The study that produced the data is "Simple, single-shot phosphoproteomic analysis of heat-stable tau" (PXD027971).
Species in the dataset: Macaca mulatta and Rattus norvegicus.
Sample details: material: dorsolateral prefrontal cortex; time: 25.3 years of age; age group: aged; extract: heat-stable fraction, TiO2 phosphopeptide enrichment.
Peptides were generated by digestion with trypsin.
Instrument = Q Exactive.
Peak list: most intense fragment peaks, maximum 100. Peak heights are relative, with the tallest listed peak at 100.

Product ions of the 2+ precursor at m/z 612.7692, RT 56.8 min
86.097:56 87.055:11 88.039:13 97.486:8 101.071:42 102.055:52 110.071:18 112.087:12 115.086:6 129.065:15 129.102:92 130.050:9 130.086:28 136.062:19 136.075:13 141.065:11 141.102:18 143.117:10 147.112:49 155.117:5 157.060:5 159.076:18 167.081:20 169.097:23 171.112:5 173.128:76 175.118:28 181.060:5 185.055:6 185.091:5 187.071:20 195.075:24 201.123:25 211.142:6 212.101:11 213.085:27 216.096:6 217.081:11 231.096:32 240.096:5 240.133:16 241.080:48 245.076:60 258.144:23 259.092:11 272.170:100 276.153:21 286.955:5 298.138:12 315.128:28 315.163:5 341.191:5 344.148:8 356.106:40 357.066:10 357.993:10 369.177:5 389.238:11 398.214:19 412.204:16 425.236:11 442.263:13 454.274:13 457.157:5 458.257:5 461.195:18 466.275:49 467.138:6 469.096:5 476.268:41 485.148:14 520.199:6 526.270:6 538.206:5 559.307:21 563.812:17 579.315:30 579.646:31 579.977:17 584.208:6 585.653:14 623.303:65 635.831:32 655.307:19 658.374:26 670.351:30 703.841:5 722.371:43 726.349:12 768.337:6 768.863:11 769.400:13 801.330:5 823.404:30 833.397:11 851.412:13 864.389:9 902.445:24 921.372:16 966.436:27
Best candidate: EEDEVM[+15.9949]SLEK
How sure: near certain
Also possible: -
Modifications: oxidation on M6
Elemental formula: C49H81N11O23S
Calculated monoisotopic mass: 1223.5227 Da
Bond coverage: 8 of 9
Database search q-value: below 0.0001
Measured neutral mass: 1223.524 Da
Interpreted peaks: {"y1": 147.112, "y2": 276.153, "y3": 389.238, "y4": 476.268, "y5": 623.303, "y6": 722.371, "y7": 851.412, "y8": 966.436, "b2": 259.092, "y1-H2O": 129.102, "y1-NH3": 130.086, "y2-H2O": 258.144, "y4-H2O": 458.257, "y5-CH4SO": 559.307, "y6-CH4SO": 658.374, "y7-H2O": 833.397, "y8-CH4SO": 902.445, "b2-H2O": 241.080, "b3-H2O": 356.106, "b4-H2O": 485.148, "a1": 102.055, "a2": 231.096, "imm L/I": 86.097, "imm D": 88.039}